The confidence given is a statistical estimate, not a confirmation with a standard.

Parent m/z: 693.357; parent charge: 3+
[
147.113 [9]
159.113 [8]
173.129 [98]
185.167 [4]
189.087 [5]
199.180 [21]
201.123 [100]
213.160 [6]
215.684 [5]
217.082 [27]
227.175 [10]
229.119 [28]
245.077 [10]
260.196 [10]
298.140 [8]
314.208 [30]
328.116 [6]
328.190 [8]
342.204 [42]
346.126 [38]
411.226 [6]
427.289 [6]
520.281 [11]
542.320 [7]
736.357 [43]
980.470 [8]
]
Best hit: SLLIDIVDETGSVSEEMLK, probability 90%
Modified residues: none | Chemical formula: C89H152N20O34S | Share of listed intensity explained: 92% | Cleavages seen: 8 of 18 | Source protein: Endoribonuclease YbeY (ybeY, P46347) | Residues: 2-20 | Protein's organism: Bacillus subtilis | Stretches of unproven order: S1-L2, I6-V13, S14-E15, E16-M17
What each peak is:
[
147.113 [9] (y1+)
159.113 [8] (n/a)
173.129 [98] (a2+)
185.167 [4] (n/a)
189.087 [5] (int SE-CO)
199.180 [21] (int LL-CO)
201.123 [100] (b2+)
213.160 [6] (int IV)
215.684 [5] (n/a)
217.082 [27] (int SE)
227.175 [10] (int LL)
229.119 [28] (int ID)
245.077 [10] (int DE)
260.196 [10] (y2+)
298.140 [8] (n/a)
314.208 [30] (b3+)
328.116 [6] (int DET-H2O)
328.190 [8] (n/a)
342.204 [42] (int LID)
346.126 [38] (int DET)
411.226 [6] (n/a)
427.289 [6] (b4+)
520.281 [11] (y4+)
542.320 [7] (b5+)
736.357 [43] (y6+)
980.470 [8] (n/a)
]

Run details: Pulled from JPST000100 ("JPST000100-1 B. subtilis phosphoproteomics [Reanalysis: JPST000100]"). Species of origin: Bacillus subtilis. Experimental condition: extract: phosphopeptide enrichment. Proteolysis: trypsin. Recorded on TripleTOF 5600.